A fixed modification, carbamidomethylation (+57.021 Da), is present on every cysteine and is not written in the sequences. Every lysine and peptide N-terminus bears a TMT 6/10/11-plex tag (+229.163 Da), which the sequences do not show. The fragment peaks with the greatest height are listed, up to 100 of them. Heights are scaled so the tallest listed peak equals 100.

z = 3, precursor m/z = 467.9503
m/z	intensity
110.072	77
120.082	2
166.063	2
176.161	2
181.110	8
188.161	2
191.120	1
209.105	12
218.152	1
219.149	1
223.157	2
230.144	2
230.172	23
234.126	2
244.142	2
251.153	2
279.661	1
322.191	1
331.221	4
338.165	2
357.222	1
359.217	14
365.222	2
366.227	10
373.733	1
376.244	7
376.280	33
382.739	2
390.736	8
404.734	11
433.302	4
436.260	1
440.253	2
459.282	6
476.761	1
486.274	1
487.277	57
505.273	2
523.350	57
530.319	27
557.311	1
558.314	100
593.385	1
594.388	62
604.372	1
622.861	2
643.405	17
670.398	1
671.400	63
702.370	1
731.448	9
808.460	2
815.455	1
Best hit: EQALHAFK, 99%
Chemical formula: C59[13C]8H106N14[15N]2O16
Calculated mass: 1400.8182 Da
Bonds covered: 7 of 7
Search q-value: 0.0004
Protein: DEAD/DEAH box helicase domain protein (Dhaf_1595, B8FPB9)
Position in protein: 288-295
Taxon: Desulfitobacterium hafniense
Observed mass: 1400.829 Da
Assigned peaks: 376.280 y1, 523.350 y2, 594.388 y3, 731.448 y4, 366.227 y4²⁺, 359.217 b1, 487.277 b2, 558.314 b3, 671.400 b4, 808.460 b5, 404.734 b5²⁺, 440.253 b6²⁺, 505.273 b7-NH3²⁺, 331.221 a1, 459.282 a2, 530.319 a3, 643.405 a4, 181.110 int. HA-CO, 209.105 int. HA, 223.157 int. LH-CO, 251.153 int. LH, 322.191 int. ALH, 110.072 H immonium, 120.082 F immonium, 230.172 whole tag

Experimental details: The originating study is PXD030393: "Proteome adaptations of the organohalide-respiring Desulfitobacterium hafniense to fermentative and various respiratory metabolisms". Biological source: Desulfitobacterium hafniense DCB-2. The digest was prepared with trypsin. Tandem mass spectra were obtained on Orbitrap Fusion Lumos by means of HCD fragmentation.